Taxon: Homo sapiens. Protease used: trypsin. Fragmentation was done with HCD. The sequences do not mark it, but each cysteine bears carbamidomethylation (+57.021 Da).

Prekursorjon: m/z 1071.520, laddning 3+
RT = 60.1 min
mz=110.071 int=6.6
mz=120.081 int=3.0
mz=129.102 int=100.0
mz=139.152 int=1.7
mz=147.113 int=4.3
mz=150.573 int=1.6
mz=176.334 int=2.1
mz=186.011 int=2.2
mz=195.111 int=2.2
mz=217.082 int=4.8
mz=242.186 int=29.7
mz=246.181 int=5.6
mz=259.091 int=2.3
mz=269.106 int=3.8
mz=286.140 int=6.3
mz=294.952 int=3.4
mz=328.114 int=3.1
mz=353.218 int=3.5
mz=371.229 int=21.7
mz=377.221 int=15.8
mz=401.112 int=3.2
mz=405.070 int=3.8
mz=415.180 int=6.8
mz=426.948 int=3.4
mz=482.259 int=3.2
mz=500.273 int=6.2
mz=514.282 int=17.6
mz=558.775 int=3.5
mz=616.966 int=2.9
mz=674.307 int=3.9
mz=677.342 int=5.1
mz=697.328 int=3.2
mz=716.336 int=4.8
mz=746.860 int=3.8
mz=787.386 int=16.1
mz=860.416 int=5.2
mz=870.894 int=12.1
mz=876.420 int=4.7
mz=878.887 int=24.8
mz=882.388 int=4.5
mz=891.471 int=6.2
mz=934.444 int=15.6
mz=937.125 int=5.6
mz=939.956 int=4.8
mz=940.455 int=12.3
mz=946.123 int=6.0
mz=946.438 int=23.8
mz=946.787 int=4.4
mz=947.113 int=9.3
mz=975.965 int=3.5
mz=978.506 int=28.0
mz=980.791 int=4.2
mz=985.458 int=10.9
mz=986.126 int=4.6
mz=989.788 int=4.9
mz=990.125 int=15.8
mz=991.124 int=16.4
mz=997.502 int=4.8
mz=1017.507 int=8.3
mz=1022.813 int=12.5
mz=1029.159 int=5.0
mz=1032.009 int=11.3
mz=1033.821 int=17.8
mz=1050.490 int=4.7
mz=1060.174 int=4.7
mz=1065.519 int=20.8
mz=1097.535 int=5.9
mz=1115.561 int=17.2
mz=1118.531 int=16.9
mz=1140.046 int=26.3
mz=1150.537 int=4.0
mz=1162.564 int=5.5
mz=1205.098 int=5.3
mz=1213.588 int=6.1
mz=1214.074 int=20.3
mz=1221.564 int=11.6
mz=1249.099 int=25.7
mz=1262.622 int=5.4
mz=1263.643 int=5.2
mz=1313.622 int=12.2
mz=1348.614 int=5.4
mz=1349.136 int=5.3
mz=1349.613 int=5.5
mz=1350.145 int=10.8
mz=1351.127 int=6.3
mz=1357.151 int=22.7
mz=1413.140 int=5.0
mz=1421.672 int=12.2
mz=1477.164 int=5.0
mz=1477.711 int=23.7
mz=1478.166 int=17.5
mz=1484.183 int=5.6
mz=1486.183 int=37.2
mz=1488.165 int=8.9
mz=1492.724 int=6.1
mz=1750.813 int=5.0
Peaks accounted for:
147.113,y1
246.181,y2
377.221,y3
514.282,y4
677.342,y5
891.471,y7
978.506,y8
1115.561,y9
1262.622,y10
1492.724,y12
746.860,y12(2+)
1750.813,y14
939.956,y15(2+)
1032.009,y17(2+)
1140.046,y19(2+)
1213.588,y20(2+)
1249.099,y21(2+)
1313.622,y22(2+)
1357.151,y23(2+)
1421.672,y24(2+)
1486.183,y25(2+)
991.124,y25(3+)
1033.821,y26(3+)
242.186,b2
371.229,b3
500.273,b4
716.336,b6
787.386,b7
934.444,b8
1150.537,b10
1221.564,b11
975.965,b17(2+)
1350.145,b23(2+)
1484.183,b25(2+)
129.102,y1-18
1097.535,y9-18
1205.098,y20-17(2+)
1348.614,y23-17(2+)
1413.140,y24-17(2+)
1477.164,y25-18(2+)
353.218,b3-18
482.259,b4-18
1065.519,precursor-18(3+)
217.082,internal ES
259.091,internal EE
269.106,internal HM
110.071,Imm-H
120.081,Imm-F
Possible identities:
- IKEESEAFSEALKEETEFHSTLYHMVK (0.99)
Modified residues: none | Elemental formula: C143H218N34O48S | Theoretical neutral mass: 3211.5383 Da | Share of listed intensity explained: 63% | Source protein: Dynein axonemal intermediate chain 7 (DNAI7, Q6TDU7) | Protein positions: 655-681 | Measured neutral mass: 3211.538 Da